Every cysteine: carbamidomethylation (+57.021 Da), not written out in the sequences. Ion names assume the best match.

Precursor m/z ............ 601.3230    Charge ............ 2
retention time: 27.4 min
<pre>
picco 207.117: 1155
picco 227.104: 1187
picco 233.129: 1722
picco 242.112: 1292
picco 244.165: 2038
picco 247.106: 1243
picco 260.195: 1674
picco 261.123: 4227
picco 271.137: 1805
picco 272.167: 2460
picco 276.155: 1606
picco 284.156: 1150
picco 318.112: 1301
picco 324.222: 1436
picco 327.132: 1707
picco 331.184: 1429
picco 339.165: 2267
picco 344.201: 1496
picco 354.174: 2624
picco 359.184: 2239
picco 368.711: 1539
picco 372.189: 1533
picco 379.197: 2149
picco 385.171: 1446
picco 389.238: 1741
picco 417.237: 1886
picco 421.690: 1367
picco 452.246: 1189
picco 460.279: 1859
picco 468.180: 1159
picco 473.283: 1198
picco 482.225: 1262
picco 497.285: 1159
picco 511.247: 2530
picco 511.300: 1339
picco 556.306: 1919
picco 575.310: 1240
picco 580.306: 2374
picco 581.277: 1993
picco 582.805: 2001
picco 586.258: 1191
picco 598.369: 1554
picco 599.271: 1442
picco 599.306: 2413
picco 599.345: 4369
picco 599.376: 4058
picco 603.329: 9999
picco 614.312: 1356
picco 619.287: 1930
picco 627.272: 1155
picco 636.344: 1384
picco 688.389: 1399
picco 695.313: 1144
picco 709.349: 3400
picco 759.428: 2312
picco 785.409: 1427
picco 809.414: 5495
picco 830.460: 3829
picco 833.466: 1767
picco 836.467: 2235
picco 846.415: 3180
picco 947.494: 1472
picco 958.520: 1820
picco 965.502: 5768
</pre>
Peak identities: y2 (276.155) | y3 (389.238) | y4 (460.279) | y5 (575.310) | y6 (688.389) | y7 (759.428) | y8 (830.460) | y9 (958.520) | b3 (372.189) | b2-17 (227.104) | b3-18 (354.174)
Proposed sequence: DKQAALDALEK
How sure: secure, 99%
Modifications: none | Formula: C51H88N14O19 | Calculated mass: 1200.6350 Da | Observed mass: 1200.631 Da | Order not shown by the fragments: D1-K2, E10-K11

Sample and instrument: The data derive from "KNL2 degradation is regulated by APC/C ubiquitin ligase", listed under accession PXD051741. The sample was obtained from Arabidopsis thaliana. Digestion was done with trypsin. The instrument used was maXis.